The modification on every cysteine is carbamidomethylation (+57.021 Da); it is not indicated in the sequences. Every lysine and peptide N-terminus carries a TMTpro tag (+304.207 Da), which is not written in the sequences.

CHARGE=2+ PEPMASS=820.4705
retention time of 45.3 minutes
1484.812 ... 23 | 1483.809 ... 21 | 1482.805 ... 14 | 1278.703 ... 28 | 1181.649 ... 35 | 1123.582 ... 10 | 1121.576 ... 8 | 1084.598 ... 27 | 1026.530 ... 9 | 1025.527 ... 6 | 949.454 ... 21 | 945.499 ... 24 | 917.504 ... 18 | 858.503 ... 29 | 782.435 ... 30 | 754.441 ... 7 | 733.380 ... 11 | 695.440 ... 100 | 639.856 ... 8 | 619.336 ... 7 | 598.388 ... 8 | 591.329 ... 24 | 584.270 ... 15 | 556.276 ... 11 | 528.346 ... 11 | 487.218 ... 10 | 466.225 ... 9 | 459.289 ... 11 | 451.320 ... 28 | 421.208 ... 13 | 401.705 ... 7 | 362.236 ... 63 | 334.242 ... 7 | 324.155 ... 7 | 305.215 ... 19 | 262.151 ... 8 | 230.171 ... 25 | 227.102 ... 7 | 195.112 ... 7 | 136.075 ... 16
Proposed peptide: GPPPEYPFK - almost certain
Chemical formula: C67[13C]14H120N12[15N]4O19
Calculated monoisotopic mass: 1638.9267 Da
Error: -0.1 ppm
Share of listed intensity explained: 75%
Cleavages seen: 7 of 8
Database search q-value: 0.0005
Precursor neutral mass: 1638.926 Da
Stretches of unproven order: P4-E5
Assignments:
y1: 451.320
y2: 598.388
y3: 695.440
y4: 858.503
y6: 1084.598
y7: 1181.649
y7++: 591.329
y8: 1278.703
y8++: 639.856
b1: 362.236
b2: 459.289
b5: 782.435
b6: 945.499
a1: 334.242
a3: 528.346
a5: 754.441
a6: 917.504
int. PP: 195.112
int. PE: 227.102
int. PPE: 324.155
int. PPPE: 421.208
int. PPEY: 487.218
int. PPPEY: 584.270
imm Y: 136.075
whole tag: 305.215

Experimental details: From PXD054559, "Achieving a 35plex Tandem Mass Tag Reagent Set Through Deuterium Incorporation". The analysed material came from Homo sapiens. Sample conditions: material: cells. The protein sample was treated with trypsin for digestion. For these spectra the fragmentation method was HCD.